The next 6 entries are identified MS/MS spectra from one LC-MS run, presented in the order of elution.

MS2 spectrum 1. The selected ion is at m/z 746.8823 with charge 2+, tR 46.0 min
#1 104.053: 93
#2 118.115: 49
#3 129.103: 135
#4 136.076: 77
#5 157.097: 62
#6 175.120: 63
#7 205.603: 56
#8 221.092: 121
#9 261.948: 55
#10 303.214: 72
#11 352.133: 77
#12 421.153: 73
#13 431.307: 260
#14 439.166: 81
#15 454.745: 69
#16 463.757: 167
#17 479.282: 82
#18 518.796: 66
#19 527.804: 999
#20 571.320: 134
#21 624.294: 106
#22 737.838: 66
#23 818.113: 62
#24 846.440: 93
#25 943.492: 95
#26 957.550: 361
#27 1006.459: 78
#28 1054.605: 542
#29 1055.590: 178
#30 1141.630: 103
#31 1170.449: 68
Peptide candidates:
1. YGMSPPGSVADKRK | 0.90
Modified residues: none; Formula: C64H105N19O20S; Bonds covered: 6 of 13
Interpreted peaks: 527.804 y10(2+), 1054.605 y10, 957.550 y9, 431.307 y3, 129.103 y1-H2O, 571.320 y11(2+), 221.092 b2, 1141.630 y11, 104.053 immonium M, 479.282 y9(2+), 439.166 b4, 352.133 b3, 136.076 immonium Y, 421.153 b4-H2O, 303.214 y2, 518.796 y10-H2O(2+)

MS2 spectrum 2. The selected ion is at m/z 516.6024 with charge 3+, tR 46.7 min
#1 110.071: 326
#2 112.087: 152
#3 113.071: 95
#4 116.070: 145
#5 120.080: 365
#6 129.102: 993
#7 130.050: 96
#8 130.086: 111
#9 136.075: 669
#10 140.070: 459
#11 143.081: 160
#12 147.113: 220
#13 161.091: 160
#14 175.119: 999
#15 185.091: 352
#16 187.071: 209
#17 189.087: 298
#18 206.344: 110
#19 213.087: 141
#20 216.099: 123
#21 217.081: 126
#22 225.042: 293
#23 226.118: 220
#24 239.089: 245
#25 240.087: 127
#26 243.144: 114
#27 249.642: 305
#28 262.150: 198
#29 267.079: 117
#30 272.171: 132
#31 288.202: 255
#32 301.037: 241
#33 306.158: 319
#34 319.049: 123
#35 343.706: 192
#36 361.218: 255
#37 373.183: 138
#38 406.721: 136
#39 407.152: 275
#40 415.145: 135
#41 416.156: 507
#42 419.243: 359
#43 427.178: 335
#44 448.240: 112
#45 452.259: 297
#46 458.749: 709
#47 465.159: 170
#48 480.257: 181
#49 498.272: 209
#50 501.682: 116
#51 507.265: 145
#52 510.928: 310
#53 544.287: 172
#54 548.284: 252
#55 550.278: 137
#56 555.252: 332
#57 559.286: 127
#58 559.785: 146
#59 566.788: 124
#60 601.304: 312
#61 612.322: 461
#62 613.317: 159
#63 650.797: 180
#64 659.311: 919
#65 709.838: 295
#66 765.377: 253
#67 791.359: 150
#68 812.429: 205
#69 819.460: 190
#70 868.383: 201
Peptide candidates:
1. STNKSAFSINHVSR | 0.99
Modified residues: none; Formula: C65H106N22O22; Bonds covered: 9 of 13
Interpreted peaks: 175.119 y1, 612.322 y5, 120.080 immonium F, 110.071 immonium H, 510.928 p-NH3(3+), 249.642 y4(2+), 189.087 b2, 361.218 y3, 498.272 y4, 812.429 y7, 262.150 y2, 480.257 y8(2+), 161.091 a2, 112.087 immonium R-NH3, 559.785 y10(2+) M+1, 507.265 y9-NH3(2+), 406.721 y7(2+), 559.286 y10(2+)

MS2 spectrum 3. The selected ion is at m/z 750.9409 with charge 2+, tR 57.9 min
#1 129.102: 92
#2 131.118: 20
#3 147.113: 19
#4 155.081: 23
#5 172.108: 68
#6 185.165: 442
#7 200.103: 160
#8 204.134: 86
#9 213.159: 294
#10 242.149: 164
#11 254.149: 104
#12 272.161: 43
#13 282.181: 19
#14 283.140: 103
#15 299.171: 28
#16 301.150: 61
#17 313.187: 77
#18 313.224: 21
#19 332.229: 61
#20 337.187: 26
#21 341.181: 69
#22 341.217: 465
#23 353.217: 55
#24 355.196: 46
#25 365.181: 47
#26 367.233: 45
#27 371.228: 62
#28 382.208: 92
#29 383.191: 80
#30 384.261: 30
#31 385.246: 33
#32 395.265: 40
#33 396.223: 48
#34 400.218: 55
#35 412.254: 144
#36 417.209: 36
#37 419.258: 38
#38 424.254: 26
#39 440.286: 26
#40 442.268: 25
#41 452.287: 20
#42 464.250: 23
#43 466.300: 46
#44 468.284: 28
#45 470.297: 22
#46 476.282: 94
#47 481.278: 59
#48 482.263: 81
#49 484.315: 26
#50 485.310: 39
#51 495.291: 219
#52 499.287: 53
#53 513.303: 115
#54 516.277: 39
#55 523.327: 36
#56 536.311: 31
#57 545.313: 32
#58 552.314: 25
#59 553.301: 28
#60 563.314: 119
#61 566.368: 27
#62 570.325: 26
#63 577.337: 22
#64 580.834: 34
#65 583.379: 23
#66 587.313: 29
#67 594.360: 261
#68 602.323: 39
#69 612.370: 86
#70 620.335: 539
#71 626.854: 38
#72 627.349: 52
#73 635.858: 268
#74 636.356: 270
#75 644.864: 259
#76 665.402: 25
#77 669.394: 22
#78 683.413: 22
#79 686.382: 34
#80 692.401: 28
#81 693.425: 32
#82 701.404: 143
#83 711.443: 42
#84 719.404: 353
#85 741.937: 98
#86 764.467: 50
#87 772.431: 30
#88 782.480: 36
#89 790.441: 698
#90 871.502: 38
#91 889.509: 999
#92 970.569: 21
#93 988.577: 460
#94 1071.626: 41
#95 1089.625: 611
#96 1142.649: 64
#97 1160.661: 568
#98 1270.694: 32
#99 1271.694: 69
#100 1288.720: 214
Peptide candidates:
1. VLQATVVAVGSGSKGK | 0.99
Modified residues: none; Formula: C65H117N19O21; Bonds covered: 15 of 15
Interpreted peaks: 889.509 y10, 790.441 y9, 1089.625 y12, 1160.661 y13, 620.335 y7, 341.217 b3, 988.577 y11, 185.165 a2, 719.404 y8, 213.159 b2, 636.356 y14-NH3(2+), 635.858 y14-H2O(2+), 594.360 b6-H2O, 644.864 y14(2+), 495.291 b5-H2O, 1288.720 y14, 242.149 internal-LQ, 200.103 internal-QA, 412.254 b4, 701.404 y15(2+), 563.314 y6, 513.303 b5, 254.149 internal-ATV-H2O, 283.140 internal-QAT-H2O, 741.937 p-H2O(2+), 476.282 y5, 129.102 y1-H2O, 204.134 y2, 612.370 b6, 313.187 internal-LQA, 1271.694 y14-NH3, 172.108 internal-QA-CO, 1142.649 y13-H2O, 371.228 internal-ATVV, 332.229 y3, 301.150 internal-QAT, 400.218 internal-QATV, 764.467 b8-H2O, 272.161 internal-ATV, 711.443 b7, 485.310 a5, 602.323 y7-H2O, 419.258 y4, 871.502 y10-H2O, 782.480 b8, 580.834 y13(2+), 545.313 y12(2+), 693.425 b7-H2O, 536.311 y12-H2O(2+), 384.261 a4, 772.431 y9-H2O, 692.401 y15-H2O(2+), 970.569 y11-H2O, 313.224 a3, 147.113 y1

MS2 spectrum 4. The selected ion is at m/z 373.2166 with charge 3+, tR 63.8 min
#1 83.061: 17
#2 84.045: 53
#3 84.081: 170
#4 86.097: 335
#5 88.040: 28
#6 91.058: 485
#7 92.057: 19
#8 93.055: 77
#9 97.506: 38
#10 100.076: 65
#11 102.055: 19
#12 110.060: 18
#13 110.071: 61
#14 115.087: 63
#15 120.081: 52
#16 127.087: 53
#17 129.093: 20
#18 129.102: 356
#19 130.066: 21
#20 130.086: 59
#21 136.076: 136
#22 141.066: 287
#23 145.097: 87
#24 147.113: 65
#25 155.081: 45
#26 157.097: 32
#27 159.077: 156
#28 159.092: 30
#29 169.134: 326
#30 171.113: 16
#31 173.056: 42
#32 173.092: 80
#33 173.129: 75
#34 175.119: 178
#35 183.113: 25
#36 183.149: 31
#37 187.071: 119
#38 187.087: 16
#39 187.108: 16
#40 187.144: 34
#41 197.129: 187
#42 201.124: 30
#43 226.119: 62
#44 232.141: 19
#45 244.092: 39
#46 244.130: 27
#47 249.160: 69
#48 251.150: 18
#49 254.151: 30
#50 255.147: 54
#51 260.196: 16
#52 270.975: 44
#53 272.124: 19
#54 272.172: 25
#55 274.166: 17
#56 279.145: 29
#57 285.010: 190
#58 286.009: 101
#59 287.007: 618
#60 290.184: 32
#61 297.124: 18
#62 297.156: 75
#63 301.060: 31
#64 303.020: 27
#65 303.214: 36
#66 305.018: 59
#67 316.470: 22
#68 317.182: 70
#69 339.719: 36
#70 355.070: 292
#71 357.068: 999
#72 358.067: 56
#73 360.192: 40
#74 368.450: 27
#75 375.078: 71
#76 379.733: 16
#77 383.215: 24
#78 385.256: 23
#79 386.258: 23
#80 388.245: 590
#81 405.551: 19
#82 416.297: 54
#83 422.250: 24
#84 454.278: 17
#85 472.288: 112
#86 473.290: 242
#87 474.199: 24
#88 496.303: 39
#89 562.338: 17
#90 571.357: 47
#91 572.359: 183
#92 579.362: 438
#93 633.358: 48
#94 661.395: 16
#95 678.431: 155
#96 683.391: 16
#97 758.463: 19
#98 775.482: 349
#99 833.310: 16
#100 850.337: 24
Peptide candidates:
1. ADGVPVYLKR | 0.99
Modified residues: none; Formula: C51H84N14O14; Bonds covered: 8 of 9
Interpreted peaks: 388.245 y6(2+), 579.362 y4, 775.482 y6, 86.097 immonium L/I, 175.119 y1, 84.081 immonium K-NH3, 159.077 a2, 678.431 y5, 136.076 immonium Y, 187.071 b2, 416.297 y3, 360.192 internal-PVY, 244.092 b3, 339.719 y5(2+), 303.214 y2, 290.184 y4(2+), 254.151 internal-GVP, 88.040 immonium D, 758.463 y6-NH3, 272.124 internal-DGV, 562.338 y4-NH3, 379.733 y6-NH3(2+)

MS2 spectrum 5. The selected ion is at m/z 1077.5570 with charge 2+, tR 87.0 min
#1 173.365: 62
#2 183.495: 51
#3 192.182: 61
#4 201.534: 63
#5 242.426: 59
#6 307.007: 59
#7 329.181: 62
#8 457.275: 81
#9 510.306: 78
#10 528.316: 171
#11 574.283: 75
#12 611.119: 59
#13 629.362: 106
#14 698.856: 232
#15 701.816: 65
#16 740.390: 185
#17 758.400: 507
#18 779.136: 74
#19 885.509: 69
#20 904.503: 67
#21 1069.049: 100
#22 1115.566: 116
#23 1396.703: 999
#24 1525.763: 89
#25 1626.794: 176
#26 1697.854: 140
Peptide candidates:
1. ALGSKATEPPSPDAGELSLASR | 0.90
Modified residues: none; Formula: C91H152N26O34; Bonds covered: 6 of 21
Interpreted peaks: 1396.703 y14, 758.400 b8, 698.856 y14(2+), 740.390 b8-H2O, 1626.794 y16, 528.316 b6, 1115.566 y11, 629.362 b7, 1069.049 p-NH3(2+), 1525.763 y15, 457.275 b5, 510.306 b6-H2O, 329.181 b4

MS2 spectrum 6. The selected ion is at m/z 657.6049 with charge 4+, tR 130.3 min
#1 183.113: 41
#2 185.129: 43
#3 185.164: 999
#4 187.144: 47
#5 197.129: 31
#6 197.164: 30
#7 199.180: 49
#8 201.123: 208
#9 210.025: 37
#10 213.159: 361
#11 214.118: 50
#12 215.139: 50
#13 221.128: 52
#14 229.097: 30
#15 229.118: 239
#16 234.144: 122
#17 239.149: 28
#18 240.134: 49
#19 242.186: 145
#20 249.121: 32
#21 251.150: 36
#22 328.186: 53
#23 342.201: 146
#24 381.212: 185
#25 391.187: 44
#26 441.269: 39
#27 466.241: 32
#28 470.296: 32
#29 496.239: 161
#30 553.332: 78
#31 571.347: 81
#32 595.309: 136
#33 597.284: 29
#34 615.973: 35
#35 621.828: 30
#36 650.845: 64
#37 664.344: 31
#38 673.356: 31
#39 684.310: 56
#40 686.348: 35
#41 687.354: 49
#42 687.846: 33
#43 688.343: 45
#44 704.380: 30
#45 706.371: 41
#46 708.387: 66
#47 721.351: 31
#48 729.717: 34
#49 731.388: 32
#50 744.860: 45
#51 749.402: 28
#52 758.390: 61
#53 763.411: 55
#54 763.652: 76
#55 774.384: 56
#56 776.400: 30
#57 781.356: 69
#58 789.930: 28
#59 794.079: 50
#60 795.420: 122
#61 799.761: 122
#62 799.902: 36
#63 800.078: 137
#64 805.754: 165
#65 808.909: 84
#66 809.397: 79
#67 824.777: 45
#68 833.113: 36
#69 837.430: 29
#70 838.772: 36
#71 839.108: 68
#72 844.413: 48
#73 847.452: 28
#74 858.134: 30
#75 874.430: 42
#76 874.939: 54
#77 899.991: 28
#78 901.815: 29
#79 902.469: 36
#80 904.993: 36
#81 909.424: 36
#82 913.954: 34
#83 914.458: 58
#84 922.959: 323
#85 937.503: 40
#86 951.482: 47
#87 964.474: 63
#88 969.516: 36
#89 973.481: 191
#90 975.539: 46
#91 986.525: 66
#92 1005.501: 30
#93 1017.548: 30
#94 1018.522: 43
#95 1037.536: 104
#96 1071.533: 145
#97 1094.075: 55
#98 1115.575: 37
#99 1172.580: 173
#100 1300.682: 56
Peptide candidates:
1. LVEVIKTPMTSQKTFESLVDFSK | 0.99
Modified residues: none; Formula: C119H195N27O37S; Bonds covered: 19 of 22
Interpreted peaks: 185.164 a2, 213.159 b2, 922.959 y16(2+), 229.118 internal-VE, 201.123 internal-SL, 973.481 y17(2+), 381.212 y3, 1172.580 y10, 805.754 y21(3+), 496.239 y4, 342.201 b3, 1071.533 y9, 242.186 internal-IK, 595.309 y5, 795.420 y7, 234.144 y2, 1037.536 y18(2+), 808.909 y14(2+), 839.108 y22(3+) M+1, 708.387 y6, 650.845 y11(2+), 964.474 y17-H2O(2+), 758.390 y13(2+), 914.458 y16-H2O(2+) M+1, 1300.682 y11, 1094.075 y19(2+), 874.939 y15(2+) M+1, 328.186 internal-VEV, 221.128 internal-TF-CO, 874.430 y15(2+), 183.113 internal-SL-H2O, 441.269 b4, 1115.575 b20-NH3(2+), 838.772 y22(3+), 799.902 y14-H2O(2+), 913.954 y16-H2O(2+), 729.717 y19(3+), 470.296 internal-EVIK, 249.121 internal-TF

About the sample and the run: The study's record names Homo sapiens and Mus musculus. Proteins were subjected to digestion with trypsin. The instrument used was Q Exactive.